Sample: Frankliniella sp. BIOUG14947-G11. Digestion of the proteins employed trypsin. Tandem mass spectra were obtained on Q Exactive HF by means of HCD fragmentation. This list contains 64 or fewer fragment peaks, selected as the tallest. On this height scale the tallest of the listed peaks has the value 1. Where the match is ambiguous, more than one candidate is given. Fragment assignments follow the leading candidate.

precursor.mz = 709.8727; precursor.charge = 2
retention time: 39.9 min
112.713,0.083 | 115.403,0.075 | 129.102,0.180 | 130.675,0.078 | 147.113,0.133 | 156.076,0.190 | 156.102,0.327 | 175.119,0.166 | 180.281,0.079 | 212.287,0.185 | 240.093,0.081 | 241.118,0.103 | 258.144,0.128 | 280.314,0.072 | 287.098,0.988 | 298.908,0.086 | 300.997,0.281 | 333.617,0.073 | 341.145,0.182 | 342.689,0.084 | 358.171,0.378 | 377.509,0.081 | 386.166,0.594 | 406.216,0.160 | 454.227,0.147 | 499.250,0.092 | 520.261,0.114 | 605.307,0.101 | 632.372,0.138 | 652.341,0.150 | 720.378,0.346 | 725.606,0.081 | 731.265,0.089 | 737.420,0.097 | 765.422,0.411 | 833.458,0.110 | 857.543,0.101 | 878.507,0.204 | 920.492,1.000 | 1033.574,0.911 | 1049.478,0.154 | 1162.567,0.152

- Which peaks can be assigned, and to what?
  156.076 is y1, 406.216 is y3, 520.261 is y4, 720.378 is y5, 833.458 is y6, 920.492 is y7, 1033.574 is y8, 287.098 is b3, 386.166 is b4, 499.250 is b5, 358.171 is a4

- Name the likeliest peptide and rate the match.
  DGNVISIK[+72.0211]NHIH
Conf.: highly likely